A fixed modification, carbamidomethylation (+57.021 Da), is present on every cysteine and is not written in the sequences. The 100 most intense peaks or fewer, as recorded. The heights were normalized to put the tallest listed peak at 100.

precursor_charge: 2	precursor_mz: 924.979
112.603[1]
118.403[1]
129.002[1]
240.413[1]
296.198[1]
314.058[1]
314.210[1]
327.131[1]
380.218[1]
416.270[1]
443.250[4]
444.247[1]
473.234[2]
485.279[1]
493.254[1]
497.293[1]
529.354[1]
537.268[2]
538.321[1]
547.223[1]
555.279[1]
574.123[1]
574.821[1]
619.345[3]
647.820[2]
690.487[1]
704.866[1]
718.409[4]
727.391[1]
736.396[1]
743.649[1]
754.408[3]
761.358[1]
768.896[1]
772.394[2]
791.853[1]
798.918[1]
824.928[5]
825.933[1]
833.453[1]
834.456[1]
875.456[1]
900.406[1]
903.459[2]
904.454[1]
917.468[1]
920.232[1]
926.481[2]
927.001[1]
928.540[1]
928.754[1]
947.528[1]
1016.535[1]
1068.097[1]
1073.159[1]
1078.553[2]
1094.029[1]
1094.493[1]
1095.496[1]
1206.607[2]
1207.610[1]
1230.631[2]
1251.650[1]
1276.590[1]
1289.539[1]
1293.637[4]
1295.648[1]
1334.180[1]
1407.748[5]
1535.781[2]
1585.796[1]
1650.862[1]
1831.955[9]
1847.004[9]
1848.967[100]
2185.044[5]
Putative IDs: {"SILELSEMLDVKNETK": "99%"}
Modifications: none | Elemental formula: C79H137N19O29S | Calculated mass: 1847.9550 Da | Share of listed intensity explained: 65% | Bond coverage: 9 of 15 | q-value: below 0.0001 | Protein match: Potassium-transporting ATPase ATP-binding subunit (kdpB, A5FIF8) | Residues: 350-365 | Observed mass: 1847.943 Da | Residues the ladder does not order: S1-I2, E7-M8, K12-K16
What each peak is:
mz,ion
1848.967,prec
824.928,y14(2+)
718.409,y6
443.250,b4
1293.637,y11
754.408,b7-H2O
619.345,y5
1535.781,y13
1206.607,y10
903.459,b8
1230.631,b11
473.234,y4-H2O
1016.535,b9
314.210,b3
1207.610,y10+i
296.198,b3-H2O
875.456,a8
538.321,b5-H2O

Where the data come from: Organism(s): Flavobacterium johnsoniae. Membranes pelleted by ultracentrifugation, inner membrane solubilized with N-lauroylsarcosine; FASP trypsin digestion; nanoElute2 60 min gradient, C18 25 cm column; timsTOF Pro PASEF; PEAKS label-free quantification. The digestion used trypsin. These spectra were measured on timsTOF Pro.